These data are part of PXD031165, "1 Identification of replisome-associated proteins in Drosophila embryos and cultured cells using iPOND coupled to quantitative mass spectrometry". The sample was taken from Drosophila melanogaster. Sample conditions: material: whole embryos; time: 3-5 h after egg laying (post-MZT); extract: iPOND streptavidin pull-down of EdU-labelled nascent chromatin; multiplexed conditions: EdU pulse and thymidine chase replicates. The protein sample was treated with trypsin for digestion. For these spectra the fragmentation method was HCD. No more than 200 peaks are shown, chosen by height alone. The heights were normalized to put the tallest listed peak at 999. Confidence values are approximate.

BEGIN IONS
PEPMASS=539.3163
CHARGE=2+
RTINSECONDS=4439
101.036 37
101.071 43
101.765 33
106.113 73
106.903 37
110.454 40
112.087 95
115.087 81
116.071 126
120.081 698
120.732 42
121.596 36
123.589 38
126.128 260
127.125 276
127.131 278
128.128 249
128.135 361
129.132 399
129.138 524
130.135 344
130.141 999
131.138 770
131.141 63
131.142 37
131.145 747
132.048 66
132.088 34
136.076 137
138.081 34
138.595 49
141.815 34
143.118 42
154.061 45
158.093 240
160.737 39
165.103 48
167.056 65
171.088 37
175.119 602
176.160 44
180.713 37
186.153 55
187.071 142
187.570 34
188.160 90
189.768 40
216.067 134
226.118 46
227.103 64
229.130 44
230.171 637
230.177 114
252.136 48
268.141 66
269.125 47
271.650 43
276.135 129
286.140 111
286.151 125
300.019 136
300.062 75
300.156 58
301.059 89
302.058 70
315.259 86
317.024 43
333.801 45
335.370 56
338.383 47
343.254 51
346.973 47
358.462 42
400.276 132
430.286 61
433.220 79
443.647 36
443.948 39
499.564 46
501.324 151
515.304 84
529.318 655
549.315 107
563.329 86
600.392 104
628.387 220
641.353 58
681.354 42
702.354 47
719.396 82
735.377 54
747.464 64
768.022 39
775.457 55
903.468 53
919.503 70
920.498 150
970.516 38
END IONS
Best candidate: (tmt)-LGEVFQR
Chance of being right: 0.95
Next best: none in contention
PTMs: a TMT 6/10/11-plex tag on the N-terminus; Monoisotopic mass: 1076.6181 Da; Intensity explained: 71%; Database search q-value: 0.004; Protein match: LD13611p (anon-EST:Posey113, Q9W4R9); Residues: 254-260; Taxon: Drosophila melanogaster
Interpreted peaks: 101.071 -> Imm-Q; 112.087 -> Imm-R-NH3; 120.081 -> Imm-F; 126.128 -> tag reporter; 127.125 -> tag reporter; 127.131 -> tag reporter; 128.128 -> tag reporter; 128.135 -> tag reporter; 129.132 -> tag reporter; 129.138 -> tag reporter; 130.135 -> tag reporter; 130.141 -> tag reporter; 131.138 -> tag reporter; 131.141 -> tag reporter; 131.142 -> tag reporter; 131.145 -> tag reporter; 158.093 -> y1-NH3; 175.119 -> y1; 230.171 -> cleaved tag; 286.140 -> internal-GEV; 286.151 -> y2-NH3; 315.259 -> a1; 343.254 -> b1; 400.276 -> b2; 433.220 -> y3-NH3; 501.324 -> a3; 529.318 -> b3; 549.315 -> y4; 600.392 -> a4; 628.387 -> b4; 735.377 -> y6; 747.464 -> a5; 775.457 -> b5